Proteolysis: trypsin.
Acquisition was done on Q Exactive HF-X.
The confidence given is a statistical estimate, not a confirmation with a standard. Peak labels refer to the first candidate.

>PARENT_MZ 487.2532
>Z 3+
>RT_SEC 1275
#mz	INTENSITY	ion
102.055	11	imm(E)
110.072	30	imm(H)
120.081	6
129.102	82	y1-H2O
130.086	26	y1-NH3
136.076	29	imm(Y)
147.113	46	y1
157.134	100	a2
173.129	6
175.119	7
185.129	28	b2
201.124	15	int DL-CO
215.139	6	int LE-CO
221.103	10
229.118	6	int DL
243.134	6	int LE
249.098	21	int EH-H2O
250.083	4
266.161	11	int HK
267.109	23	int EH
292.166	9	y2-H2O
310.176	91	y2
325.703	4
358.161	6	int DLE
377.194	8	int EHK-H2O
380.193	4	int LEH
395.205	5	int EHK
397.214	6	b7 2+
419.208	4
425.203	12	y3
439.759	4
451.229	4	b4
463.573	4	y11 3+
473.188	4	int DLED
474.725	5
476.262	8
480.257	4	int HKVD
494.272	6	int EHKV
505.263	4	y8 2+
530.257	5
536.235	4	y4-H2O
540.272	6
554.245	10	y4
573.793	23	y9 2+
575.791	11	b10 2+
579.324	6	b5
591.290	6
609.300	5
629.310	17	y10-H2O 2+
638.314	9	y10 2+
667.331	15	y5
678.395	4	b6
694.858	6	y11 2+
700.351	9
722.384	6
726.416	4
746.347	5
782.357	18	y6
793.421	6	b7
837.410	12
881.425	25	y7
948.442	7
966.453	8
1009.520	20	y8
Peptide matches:
1) ALEHKVDLEDYK - confident, 99%
PTMs: none
Mass error: +1.6 ppm
Matched intensity: 86%
Bonds covered: 11 of 11
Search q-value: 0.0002
Neutral mass: 1458.738 Da